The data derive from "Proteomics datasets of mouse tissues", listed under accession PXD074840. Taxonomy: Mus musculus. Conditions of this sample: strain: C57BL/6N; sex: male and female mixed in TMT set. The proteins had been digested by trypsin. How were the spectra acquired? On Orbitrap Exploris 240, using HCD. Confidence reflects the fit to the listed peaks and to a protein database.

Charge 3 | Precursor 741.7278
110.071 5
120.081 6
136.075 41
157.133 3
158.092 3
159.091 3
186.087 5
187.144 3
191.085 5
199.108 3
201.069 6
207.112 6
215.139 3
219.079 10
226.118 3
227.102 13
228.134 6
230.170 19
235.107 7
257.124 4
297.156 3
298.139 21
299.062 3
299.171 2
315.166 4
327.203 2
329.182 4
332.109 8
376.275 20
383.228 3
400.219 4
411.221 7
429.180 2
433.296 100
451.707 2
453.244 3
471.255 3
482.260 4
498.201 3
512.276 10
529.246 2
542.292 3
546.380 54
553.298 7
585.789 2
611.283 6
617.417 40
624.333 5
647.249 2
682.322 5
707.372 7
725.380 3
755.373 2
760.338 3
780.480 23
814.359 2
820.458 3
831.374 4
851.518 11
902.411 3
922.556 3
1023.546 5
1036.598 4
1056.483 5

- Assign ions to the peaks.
  y1 376.28, y2 433.30, y3 546.38, y4 617.42, y5 780.48, y6 851.52, y7 922.56, y8 1036.60, b2 219.08, b6 647.25, b7 760.34, b8 831.37, b9 902.41, b2-H2O 201.07, b3-H2O 332.11, b11-H2O 1056.48, a2 191.09, NA-CO internal 158.09, NA internal 186.09, TI-CO internal 187.14, PE-CO internal 199.11, AY-CO internal 207.11, TI internal 215.14, PE internal 227.10, IN internal 228.13, AY internal 235.11, NAA internal 257.12, PEA internal 298.14, INA internal 299.17, AAAT internal 315.17, ALAA internal 327.20, TIN internal 329.18, ATIN internal 400.22, PEAL internal 411.22, MPEA internal 429.18, PEALA internal 482.26, PEALAA internal 553.30, imm Y 136.08, intact tag 230.17

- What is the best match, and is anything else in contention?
  * MSMPEALAAATINAAYALGK[TMT6plex] | 0.99

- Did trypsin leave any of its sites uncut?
  Zero.

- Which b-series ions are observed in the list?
  b2, b6, b7, b8 and b9.

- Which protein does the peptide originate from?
  Probable imidazolonepropionase (Amdhd1, Q9DBA8), residues 357 to 376.